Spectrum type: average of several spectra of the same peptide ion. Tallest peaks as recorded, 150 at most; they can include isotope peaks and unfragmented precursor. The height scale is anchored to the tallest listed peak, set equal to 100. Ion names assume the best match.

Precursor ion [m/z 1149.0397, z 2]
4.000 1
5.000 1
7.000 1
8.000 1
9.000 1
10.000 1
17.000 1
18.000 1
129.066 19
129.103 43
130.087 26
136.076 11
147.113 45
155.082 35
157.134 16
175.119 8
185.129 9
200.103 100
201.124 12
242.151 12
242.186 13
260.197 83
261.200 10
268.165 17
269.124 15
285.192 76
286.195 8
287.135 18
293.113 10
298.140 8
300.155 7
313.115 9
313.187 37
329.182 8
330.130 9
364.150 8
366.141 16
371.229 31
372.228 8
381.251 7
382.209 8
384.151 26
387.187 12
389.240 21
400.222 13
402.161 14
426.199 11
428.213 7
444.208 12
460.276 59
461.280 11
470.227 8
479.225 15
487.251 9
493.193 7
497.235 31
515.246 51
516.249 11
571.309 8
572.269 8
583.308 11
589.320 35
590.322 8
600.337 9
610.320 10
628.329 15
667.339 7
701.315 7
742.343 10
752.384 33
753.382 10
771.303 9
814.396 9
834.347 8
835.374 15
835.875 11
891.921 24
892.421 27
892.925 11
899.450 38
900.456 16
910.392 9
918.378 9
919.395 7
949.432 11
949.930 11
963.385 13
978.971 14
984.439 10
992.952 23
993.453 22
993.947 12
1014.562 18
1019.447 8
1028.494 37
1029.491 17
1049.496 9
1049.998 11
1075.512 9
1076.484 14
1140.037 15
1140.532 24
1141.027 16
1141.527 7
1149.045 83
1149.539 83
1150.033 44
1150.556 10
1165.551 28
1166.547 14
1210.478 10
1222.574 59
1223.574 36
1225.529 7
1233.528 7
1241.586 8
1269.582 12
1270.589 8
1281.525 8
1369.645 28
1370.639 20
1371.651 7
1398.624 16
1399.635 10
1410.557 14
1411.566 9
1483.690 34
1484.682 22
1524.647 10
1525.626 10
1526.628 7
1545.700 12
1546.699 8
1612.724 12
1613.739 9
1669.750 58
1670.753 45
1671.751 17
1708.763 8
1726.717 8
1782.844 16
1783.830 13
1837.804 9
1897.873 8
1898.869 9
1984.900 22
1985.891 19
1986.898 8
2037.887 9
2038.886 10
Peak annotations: 200.103: b3 | 1149.539: precursor++ M+1 | 260.197: y2 | 1149.045: precursor++ | 285.192: a4 | 460.276: y4 | 1222.574: y10 | 1669.750: y14 | 515.246: b6 | 1670.753: y14 M+1 | 147.113: y1 | 1150.033: precursor++ M+2 | 129.103: y1-H2O | 899.450: y7 | 1028.494: y8 | 313.187: b4 | 1223.574: y10 M+1 | 589.320: y5 | 1483.690: y12 | 752.384: y6 | 371.229: y3-H2O | 497.235: b6-H2O | 1165.551: y9 | 1369.645: y11 | 892.421: y15++ M+1 | 130.087: y1-NH3 | 1140.532: precursor-NH3++ | 891.921: y15++ | 992.952: y17++ | 993.453: y17++ M+1 | 1484.682: y12 M+1 | 1984.900: y17 | 389.240: y3 | 1370.639: a14 | 129.066: b2 | 1985.891: y17 M+1 | 1029.491: y8 M+1 | 1671.751: y14 M+2 | 157.134: internal-AI-CO | 900.456: y7 M+1 | 1141.027: precursor-NH3++ M+1 | 1782.844: y15 | 1398.624: b14 | 1140.037: precursor-H2O++ | 835.374: y14++ | 628.329: b7 | 1166.547: y9 M+1 | 242.186: y2-H2O | 1783.830: y15 M+1 | 400.222: b5 | 242.151: internal-GAI | 1269.582: b13 | 1545.700: b15 | 1612.724: y13 | 201.124: internal-IS | 387.187: internal-AISD | 993.947: y17++ M+2 | 516.249: b6 M+1 | 835.875: y14++ M+1 | 1049.998: y18++ M+1 | 892.925: y15++ M+2 | 949.930: y16++ M+1 | 949.432: y16++ | 136.076: Y immonium | 461.280: y4 M+1 | 753.382: y6 M+1 | 610.320: b7-H2O | 261.200: y2 M+1 | 1399.635: b14 M+1 | 2038.886: b19 M+1 | 984.439: y17-NH3++ | 293.113: internal-YE | 742.343: y12++ | 600.337: a7 | 487.251: a6 | 1613.739: y13 M+1 | 1075.512: b11 | 330.130: internal-EAE | 1049.496: y18++ | 1837.804: b17 | 185.129: internal-AI | 2037.887: b19 | 1898.869: y16 M+1 | 814.396: b9 | 1708.763: b16 | 1986.898: y17 M+2 | 1897.873: y16 | 1270.589: b13 M+1 | 571.309: y5-H2O | 1546.699: b15 M+1 | 286.195: a4 M+1 | 1241.586: a13 | 372.228: a5 | 590.322: y5 M+1 | 364.150: internal-YEA | 1019.447: b19++ | 382.209: b5-H2O | 329.182: internal-GAIS | 1141.527: precursor-NH3++ M+2 | 300.155: internal-LGE | 919.395: b17++ | 493.193: internal-YEAE | 667.339: b8-H2O | 1371.651: a14 M+1
Best hit: AGAISDLGENFGHEFYEAELK
Estimated confidence: confident, 99%
Mods: none
Bonds covered: 19 of 20
Residues the ladder does not order: A1-G2

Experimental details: Source species: Escherichia coli. Precursor fragmentation: HCD.